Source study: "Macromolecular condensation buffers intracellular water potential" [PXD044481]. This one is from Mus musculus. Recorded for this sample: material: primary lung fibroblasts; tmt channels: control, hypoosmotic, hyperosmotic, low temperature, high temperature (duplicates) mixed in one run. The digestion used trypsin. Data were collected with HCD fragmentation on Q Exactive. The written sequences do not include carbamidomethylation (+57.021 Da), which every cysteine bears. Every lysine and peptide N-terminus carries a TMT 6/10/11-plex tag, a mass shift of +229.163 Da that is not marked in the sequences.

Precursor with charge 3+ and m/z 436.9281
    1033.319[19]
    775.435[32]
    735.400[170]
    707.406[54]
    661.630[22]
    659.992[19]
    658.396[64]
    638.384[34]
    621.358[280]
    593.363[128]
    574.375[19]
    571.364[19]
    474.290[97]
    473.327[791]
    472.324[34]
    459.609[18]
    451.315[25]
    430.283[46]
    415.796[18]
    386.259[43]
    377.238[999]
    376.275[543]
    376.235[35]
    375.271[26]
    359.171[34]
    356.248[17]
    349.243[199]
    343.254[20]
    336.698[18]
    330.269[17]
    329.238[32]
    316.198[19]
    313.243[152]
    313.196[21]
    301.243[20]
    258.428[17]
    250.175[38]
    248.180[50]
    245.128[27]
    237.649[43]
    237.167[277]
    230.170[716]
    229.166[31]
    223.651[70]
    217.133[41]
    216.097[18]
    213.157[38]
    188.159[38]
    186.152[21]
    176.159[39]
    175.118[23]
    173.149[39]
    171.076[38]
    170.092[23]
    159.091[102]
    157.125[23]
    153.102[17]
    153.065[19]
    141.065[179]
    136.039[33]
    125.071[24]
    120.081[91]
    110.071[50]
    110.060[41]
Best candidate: FPFNTPK
Estimated probability: 99%
Competing matches: -
Mods: only the fixed ones
Calculated monoisotopic mass: 1307.7644 Da
Bond coverage: 6 of 6
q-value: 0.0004
Protein's organism: Mus musculus
Neutral mass: 1307.762 Da
Peak annotations:
120.081: Imm-F
216.097: NT internal
217.133: PF-CO internal
230.170: tag ion
237.167: y2++
245.128: PF internal
349.243: a1
359.171: PFN internal
376.275: y1
377.238: b1
473.327: y2
474.290: b2
574.375: y3
593.363: a3
621.358: b3
707.406: a4
735.400: b4